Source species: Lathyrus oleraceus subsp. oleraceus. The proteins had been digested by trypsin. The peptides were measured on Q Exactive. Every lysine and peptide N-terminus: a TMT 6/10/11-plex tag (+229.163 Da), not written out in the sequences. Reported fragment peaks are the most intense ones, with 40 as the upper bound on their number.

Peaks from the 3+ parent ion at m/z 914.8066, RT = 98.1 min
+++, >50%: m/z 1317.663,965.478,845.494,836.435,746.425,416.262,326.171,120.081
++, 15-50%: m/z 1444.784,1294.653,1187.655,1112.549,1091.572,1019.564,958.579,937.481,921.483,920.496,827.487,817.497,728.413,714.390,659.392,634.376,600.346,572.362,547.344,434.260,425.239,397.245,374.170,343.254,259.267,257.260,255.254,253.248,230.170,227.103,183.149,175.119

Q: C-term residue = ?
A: Arginine [R].

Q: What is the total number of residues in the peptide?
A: Residue count: 22.

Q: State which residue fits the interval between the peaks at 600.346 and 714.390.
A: The observed gap, 114.044, agrees with the residue mass of asparagine (N), 114.043.

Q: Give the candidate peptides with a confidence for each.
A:
#1 GFISSDEFLSIPEFVMNPISQR (confidence 99%)

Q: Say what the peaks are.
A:
- b7+, 965.478
- y11+, 1317.663
- imm. F, 120.081
- b6+, 836.435
- internal-PE, 227.103
- b3+, 547.344
- y1+, 175.119
- b10-H2O+, 1294.653
- b8+, 1112.549
- whole tag, 230.170
- y5+, 600.346
- b2+, 434.260
- internal-PEF, 374.170
- y9+, 1091.572
- b4+, 634.376
- a7+, 937.481
- y6+, 714.390

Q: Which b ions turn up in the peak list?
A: b2, b3, b4, b6, b7 and b8.

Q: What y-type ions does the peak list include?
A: y1, y5, y6, y9 and y11.

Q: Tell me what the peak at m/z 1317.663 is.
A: m/z 1317.663: y11+, the last 11 residues (PEFVMNPISQR), charge 1+.

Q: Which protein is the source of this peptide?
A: EF-hand domain-containing protein (KIW84_058341, A0A9D5AP87, Pisum sativum), residues 45 to 66.